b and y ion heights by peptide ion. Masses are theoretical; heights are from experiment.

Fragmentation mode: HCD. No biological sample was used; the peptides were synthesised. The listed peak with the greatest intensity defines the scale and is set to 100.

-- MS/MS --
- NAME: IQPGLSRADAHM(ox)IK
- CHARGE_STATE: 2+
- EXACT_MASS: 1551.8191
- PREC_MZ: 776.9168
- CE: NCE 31
MZ;Rel. Int. %;annotation
147.113;20.4;y1
242.150;44.4;b2
260.197;7.0;y2
407.232;9.9;y3
479.250;3.8;y8^2
573.804;5.9;b11^2
615.328;32.7;y5
647.322;42.6;b12^2
656.346;100.0;y12^2
703.864;13.3;b13^2
720.375;9.8;y13^2
938.505;22.8;b9
1009.543;5.6;b10
1146.601;14.8;b11
1311.684;41.8;y12

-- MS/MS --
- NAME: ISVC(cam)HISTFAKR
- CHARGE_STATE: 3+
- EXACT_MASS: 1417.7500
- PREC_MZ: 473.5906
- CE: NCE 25
MZ;Rel. Int. %;annotation
175.119;2.6;y1
201.123;8.2;b2
261.163;0.7;y4^2
299.144;0.5;b5^2
300.192;0.3;b3
303.214;0.5;y2
311.687;0.7;y5^2
355.203;0.8;y6^2
355.686;0.6;b6^2
374.251;2.0;y3
399.202;1.6;b7^2
411.745;1.3;y7^2
480.275;8.8;y8^2
521.319;2.5;y4
560.290;20.9;y9^2
597.281;4.1;b5
609.824;39.2;y10^2
622.367;2.9;y5
653.340;100.0;y11^2
709.399;9.3;y6
797.397;0.2;b7
822.483;3.5;y7
898.445;0.3;b8
959.542;2.0;y8
1119.573;0.4;y9

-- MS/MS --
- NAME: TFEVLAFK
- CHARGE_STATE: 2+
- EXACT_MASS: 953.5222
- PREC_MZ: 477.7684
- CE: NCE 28
MZ;Rel. Int. %;annotation
147.113;8.3;y1
249.123;29.4;b2
294.181;11.5;y2
365.218;14.5;y3
378.166;9.9;b3
427.245;7.2;y7^2
478.302;25.6;y4
577.371;23.7;y5
706.413;100.0;y6
853.482;13.0;y7

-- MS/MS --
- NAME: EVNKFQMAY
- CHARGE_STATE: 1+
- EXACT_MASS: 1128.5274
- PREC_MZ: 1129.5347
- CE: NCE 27
MZ;Rel. Int. %;annotation
229.118;5.7;b2
343.161;23.0;b3
471.256;46.3;b4
618.325;100.0;b5
659.286;5.4;y5
746.383;82.5;b6
787.381;27.5;y6
877.424;75.2;b7
901.424;31.1;y7
948.461;82.9;b8

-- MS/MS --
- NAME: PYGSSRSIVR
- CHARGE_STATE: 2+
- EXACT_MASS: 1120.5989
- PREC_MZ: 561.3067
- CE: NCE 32
MZ;Rel. Int. %;annotation
175.119;100.0;y1
261.123;19.5;b2
274.187;2.3;y2
318.145;2.7;b3
424.717;2.5;b8^2
431.249;8.9;y8^2
474.251;6.9;b9^2
474.303;3.9;y4
512.780;13.7;y9^2
648.310;6.5;b6
848.426;10.2;b8
861.490;7.6;y8
947.495;42.3;b9

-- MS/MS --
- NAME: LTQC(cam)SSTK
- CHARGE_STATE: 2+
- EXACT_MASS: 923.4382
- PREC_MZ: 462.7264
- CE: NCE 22
MZ;Rel. Int. %;annotation
147.113;7.9;y1
215.139;47.8;b2
335.193;1.8;y3
355.661;28.5;y6^2
406.184;32.1;y7^2
422.225;5.8;y4
582.255;31.8;y5
710.314;100.0;y6
811.361;48.3;y7

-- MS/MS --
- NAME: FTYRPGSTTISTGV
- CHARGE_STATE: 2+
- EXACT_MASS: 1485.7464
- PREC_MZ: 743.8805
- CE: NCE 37
MZ;Rel. Int. %;annotation
118.086;27.6;y1
175.108;88.0;y2
249.123;28.8;b2
276.155;37.0;y3
363.187;10.0;y4
455.725;5.5;b8^2
476.271;3.3;y5
506.248;12.5;b9^2
562.790;3.5;b10^2
568.288;52.3;b4
722.362;6.3;b6
809.394;11.9;b7
910.442;26.9;b8
919.473;3.2;y10
1011.489;100.0;b9
1075.574;6.6;y11
1124.573;32.1;b10
1211.605;22.7;b11
1238.638;5.9;y12
1369.675;3.8;b13